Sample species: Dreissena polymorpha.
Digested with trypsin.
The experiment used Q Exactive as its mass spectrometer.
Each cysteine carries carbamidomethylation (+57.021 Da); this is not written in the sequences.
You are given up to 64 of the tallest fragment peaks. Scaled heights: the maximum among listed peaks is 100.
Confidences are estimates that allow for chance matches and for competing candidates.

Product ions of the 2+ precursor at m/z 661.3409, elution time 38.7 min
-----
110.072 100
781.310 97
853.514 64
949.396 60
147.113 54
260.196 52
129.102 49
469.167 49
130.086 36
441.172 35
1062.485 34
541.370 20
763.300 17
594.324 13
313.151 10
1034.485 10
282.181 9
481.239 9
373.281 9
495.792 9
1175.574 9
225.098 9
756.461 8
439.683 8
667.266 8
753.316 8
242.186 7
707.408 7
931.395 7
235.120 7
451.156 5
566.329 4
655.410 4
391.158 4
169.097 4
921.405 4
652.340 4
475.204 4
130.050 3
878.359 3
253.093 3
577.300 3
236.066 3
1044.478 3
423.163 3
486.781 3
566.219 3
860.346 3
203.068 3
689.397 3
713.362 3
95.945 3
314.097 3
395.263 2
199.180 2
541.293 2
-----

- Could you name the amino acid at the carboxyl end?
  K, lysine.

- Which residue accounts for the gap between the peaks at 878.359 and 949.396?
  The separation is 71.037, consistent with alanine (A) at residue mass 71.037.

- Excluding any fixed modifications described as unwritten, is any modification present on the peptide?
  Yes. To report: acetylation on the N-terminus.

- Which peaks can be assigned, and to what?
    110.072 imm. H
  129.102 y_1-18
  130.050 b_1
  130.086 y_1-17
  147.113 y_1
  169.097 PA internal
  203.068 SD internal
  225.098 DH-28 internal
  235.120 HP internal
  242.186 y_2-18
  253.093 DH internal
  260.196 y_2
  282.181 PAL internal
  313.151 PTN internal
  314.097 b_3-18
  373.281 y_3
  391.158 b_7(2+)
  395.263 PALL internal
  439.683 b_8(2+)
  441.172 a_4
  451.156 b_4-18
  469.167 b_4
  475.204 b_9(2+)
  481.239 PTNPA internal
  486.781 y_9-18(2+)
  495.792 y_9(2+)
  541.370 y_5
  566.219 b_5
  594.324 PTNPAL internal
  652.340 prec-18(2+)
  655.410 y_6
  667.266 b_6
  753.316 a_7
  756.461 y_7
  763.300 b_7-18
  781.310 b_7
  853.514 y_8
  860.346 b_8-18
  878.359 b_8
  921.405 a_9
  931.395 b_9-18
  949.396 b_9
  1034.485 a_10
  1044.478 b_10-18
  1062.485 b_10
  1175.574 b_11

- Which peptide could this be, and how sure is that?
  [+42.0106]-SSDHPTNPALLK
Assignment confidence: 99%
Other candidates: none

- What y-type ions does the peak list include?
  y1, y2, y3, y5, y6, y7, y8 and y9.

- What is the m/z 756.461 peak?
  The annotation at m/z 756.461 is y_7, which stands for the last 7 residues (TNPALLK), charge 1+.

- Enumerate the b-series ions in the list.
  b1, b4, b5, b6, b7, b8, b9, b10 and b11.